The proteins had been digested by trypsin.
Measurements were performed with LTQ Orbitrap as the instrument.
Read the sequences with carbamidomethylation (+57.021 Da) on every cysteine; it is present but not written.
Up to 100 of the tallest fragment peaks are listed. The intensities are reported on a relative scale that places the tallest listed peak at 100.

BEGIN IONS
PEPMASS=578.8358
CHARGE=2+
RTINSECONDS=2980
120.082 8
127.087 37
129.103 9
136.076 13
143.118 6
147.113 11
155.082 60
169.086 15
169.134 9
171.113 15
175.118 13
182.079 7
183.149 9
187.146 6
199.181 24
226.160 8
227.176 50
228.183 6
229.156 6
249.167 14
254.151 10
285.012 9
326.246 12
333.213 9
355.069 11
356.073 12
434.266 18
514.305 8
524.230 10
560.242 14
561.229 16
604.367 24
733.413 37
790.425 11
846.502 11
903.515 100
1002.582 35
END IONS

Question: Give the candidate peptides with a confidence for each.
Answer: GPVGLEGLTSVK [0.99]

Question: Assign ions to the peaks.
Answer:
147.113,y1
333.213,y3
434.266,y4
604.367,y6
733.413,y7
846.502,y8
903.515,y9
1002.582,y10
155.082,b2
254.151,b3
129.103,y1-H2O
229.156,y2-NH3
127.087,a2
143.118,int. GL-CO
171.113,int. GL